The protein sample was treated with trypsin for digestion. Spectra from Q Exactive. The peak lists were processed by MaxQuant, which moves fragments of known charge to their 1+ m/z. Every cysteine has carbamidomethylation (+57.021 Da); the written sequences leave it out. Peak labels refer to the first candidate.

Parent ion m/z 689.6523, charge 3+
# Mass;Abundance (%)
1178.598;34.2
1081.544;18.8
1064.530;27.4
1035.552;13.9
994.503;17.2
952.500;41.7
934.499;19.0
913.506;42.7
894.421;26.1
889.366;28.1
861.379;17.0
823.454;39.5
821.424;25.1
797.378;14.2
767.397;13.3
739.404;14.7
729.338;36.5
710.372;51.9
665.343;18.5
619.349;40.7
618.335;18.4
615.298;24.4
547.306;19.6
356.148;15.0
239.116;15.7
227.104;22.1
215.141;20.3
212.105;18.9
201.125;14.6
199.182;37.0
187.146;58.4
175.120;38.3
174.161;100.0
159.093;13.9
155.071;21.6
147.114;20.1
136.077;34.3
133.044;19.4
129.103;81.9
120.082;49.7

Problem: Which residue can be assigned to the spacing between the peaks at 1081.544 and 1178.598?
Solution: The gap is 97.054, which matches proline (P), residue mass 97.053.

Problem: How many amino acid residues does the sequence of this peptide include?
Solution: Length: 16 residues.

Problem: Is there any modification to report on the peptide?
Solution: Affirmative: oxidation on M1.

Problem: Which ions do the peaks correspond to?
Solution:
175.120,y1 +R
547.306,y4 +QLM
710.372,y5 +Y
823.454,y6 +L
952.500,y7 +E
1081.544,y8 +E
1178.598,y9 +P
615.298,b5
729.338,b6 +N
889.366,b7 +C
665.343,b6-CH4SO
861.379,a7
356.148,internal PEE
133.044,immonium C(cam)
136.077,immonium Y

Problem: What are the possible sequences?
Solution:
1) M(+15.99)VRPDNCPEELYQLMR: secure, 99%

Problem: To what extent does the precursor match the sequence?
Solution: From the calculated m/z, 689.6534, an error of -1.6 ppm follows.

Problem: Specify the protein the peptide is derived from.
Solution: Tyrosine-protein kinase Lck (LCK, P06239), residues 459 to 474.

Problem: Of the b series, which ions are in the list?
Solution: b5, b6 and b7.

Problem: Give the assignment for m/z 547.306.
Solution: That's y4 at m/z 547.306, in other words the last 4 residues (QLMR), charge 1+.